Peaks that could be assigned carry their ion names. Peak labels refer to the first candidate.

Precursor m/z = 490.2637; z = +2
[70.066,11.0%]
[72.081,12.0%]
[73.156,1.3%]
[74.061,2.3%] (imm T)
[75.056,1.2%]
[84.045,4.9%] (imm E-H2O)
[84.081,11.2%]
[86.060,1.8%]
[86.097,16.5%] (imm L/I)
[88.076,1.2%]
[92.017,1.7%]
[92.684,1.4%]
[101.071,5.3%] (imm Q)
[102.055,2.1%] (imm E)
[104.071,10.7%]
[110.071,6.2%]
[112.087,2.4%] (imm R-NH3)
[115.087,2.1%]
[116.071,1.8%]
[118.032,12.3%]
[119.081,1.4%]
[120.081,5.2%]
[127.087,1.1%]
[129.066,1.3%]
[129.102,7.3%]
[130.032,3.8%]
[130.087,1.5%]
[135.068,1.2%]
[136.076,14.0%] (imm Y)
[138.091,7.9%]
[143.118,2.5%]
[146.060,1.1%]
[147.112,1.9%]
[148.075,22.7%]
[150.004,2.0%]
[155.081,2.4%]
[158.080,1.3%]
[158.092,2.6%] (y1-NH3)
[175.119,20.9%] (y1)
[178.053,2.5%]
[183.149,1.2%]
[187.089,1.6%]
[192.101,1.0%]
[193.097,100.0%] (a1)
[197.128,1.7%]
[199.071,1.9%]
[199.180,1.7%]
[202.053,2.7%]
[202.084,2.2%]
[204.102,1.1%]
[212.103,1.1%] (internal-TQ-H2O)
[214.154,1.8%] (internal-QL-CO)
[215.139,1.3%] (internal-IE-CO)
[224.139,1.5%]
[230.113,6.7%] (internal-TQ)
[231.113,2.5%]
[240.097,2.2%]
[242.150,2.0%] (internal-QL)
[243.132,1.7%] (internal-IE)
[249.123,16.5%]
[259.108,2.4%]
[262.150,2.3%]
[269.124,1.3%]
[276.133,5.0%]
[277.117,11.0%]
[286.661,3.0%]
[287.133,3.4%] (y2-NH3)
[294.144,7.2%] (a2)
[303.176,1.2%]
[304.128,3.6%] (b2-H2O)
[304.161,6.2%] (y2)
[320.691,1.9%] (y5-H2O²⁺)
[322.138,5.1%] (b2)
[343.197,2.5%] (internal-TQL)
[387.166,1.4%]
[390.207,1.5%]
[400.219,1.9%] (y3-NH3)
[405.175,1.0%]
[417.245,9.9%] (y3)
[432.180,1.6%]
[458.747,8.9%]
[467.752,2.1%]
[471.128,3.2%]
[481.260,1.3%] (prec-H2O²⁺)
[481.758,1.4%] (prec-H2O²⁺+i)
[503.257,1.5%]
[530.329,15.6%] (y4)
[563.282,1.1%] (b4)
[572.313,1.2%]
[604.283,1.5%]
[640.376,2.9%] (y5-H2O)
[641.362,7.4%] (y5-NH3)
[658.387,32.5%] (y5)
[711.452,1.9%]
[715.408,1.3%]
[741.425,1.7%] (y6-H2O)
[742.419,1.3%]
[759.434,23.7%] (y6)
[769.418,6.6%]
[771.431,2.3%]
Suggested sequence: (+57.02)-YTQLIER - probable, 85%
Modified residues: carbamidomethylation on the N-terminus
Error: -0.6 ppm
Share of listed intensity explained: 56%
Bonds covered: 6 of 6
Residues the ladder does not order: none

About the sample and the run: Sample details: method: data-dependent acquisition. The protein sample was treated with trypsin for digestion. Fragmented using HCD.